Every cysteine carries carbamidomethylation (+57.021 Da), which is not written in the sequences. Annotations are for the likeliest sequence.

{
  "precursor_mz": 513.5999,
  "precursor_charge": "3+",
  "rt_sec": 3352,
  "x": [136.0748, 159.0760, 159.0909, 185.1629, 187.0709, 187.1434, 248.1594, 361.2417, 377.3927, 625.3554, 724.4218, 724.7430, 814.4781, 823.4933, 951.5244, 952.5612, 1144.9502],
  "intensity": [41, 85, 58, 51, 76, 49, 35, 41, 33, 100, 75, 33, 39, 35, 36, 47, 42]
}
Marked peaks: {"248.1594": "y2", "361.2417": "y3", "625.3554": "y5", "724.4218": "y6", "823.4933": "y7", "187.0709": "b2", "159.0760": "a2", "136.0748": "immonium Y", "159.0909": "immonium W"}
Rank 1: DAASGWGAVVYTITK (confidence 0.90)
Modified residues: none; Monoisotopic mass: 1537.7777 Da; Precursor error: +0.1 ppm; Matched intensity: 62%; Backbone bonds with an ion: 6 of 14; Protein's organism: Caenorhabditis elegans

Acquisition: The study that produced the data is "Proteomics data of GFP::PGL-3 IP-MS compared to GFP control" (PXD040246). Species of origin: Caenorhabditis elegans. Sample details: material: embryos; treatment: heat stress (26 °C); extract: GFP-Trap immunoprecipitation. Proteins were cut into peptides with trypsin. Precursors were fragmented using HCD; instrument: Orbitrap Exploris 480.